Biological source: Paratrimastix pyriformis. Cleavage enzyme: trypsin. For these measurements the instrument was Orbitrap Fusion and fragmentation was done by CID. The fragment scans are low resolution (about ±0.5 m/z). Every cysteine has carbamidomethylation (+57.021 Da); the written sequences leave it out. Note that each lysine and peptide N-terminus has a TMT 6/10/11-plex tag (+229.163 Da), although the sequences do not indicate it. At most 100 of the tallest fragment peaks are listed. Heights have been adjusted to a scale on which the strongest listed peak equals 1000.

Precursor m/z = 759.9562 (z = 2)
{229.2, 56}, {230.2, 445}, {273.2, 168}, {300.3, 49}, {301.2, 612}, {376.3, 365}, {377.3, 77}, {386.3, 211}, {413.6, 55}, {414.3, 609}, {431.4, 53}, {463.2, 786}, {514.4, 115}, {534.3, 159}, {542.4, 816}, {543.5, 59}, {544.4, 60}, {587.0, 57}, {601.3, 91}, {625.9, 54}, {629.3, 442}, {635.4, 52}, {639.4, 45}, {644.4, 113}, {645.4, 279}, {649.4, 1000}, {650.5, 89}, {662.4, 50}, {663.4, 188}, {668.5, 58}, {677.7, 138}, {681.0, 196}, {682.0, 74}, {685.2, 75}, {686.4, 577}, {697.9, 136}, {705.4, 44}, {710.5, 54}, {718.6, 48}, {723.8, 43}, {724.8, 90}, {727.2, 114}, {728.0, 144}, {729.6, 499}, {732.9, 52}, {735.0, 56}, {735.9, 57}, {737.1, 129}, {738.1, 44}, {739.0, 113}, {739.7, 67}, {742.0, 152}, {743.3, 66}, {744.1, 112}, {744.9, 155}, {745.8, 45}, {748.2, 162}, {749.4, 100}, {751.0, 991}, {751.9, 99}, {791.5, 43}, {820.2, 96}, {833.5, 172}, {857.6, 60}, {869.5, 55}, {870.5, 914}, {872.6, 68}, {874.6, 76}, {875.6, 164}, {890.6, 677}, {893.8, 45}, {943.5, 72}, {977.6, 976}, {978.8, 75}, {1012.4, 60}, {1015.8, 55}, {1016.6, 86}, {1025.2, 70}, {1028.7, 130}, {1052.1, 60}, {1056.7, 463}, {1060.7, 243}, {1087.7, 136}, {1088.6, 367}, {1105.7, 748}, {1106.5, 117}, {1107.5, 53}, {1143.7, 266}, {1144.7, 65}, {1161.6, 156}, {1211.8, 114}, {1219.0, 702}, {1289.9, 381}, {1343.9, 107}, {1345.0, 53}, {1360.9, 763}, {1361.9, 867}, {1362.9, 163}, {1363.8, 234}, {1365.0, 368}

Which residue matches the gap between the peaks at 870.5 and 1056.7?
The interval measures 186.2 and matches tryptophan (W), residue mass 186.1.

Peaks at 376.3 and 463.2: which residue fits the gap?
A residue mass of 87.0, that of serine (S), matches the observed gap of 86.9.

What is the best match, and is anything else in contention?
AIQSGALWSK, 99%

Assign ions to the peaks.
a1 (273.2) | b1 (301.2) | y1 (376.3) | y1 13C (377.3) | a2 (386.3) | b2 (414.3) | y2 (463.2) | a3 (514.4) | b3 (542.4) | b3 13C (543.5) | b4 (629.3) | y3 (649.4) | y3 13C (650.5) | b5-H2O (668.5) | b5 (686.4) | precursor-H2O²⁺ (751.0) | y5 (833.5) | b7 (870.5) | y6-H2O (872.6) | y6 (890.6) | y7 (977.6) | y7 13C (978.8) | a8 (1028.7) | b8 (1056.7) | y8-H2O (1087.7) | y8 (1105.7) | y8 13C (1106.5) | b9 (1143.7) | b9 13C (1144.7)

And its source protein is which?
Calpain-type cysteine protease ADL1 (PAPYR_1190, A0ABQ8USC0), residues 1689 to 1698.

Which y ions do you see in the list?
y1, y2, y3, y5, y6, y7 and y8.